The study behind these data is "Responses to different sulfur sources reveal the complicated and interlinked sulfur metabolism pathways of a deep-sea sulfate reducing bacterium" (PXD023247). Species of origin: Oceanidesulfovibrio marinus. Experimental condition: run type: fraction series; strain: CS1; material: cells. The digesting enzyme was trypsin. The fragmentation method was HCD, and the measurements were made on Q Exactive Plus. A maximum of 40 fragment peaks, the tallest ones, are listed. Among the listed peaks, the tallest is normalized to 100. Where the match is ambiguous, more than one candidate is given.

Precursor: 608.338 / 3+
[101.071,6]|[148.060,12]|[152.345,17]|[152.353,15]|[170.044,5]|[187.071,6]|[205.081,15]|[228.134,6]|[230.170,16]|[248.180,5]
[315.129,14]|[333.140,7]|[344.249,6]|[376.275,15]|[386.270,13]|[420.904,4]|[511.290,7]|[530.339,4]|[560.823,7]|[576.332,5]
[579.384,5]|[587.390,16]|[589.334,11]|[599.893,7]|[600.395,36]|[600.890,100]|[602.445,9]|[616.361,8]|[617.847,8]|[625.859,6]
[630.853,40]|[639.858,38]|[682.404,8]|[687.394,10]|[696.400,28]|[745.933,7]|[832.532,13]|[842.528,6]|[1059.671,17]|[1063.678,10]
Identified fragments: 148.060 = y(1) +E, 205.081 = y(2) +G, 333.140 = y(3) +Q, 386.270 = b(1) +(tmt)-R, 511.290 = b(7)++, 560.823 = b(8)++ +V, 589.334 = b(9)++ +G, 639.858 = b(10)++ +T, 696.400 = b(11)++ +L, 745.933 = b(12)++ +V, 187.071 = y(2)-H2O, 315.129 = y(3)-H2O, 630.853 = b(10)-H2O++, 687.394 = b(11)-H2O++, 101.071 = imm. Q, 230.170 = whole tag
Ranked matches:
  (tmt)-RVVHGENVGTLVQGE (0.99)
Chemical formula: C75[13C]4H132N23[15N]O25; Monoisotopic mass: 1821.9900 Da; Matched intensity: 42%; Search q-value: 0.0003; Residues the ladder does not order: V2-N7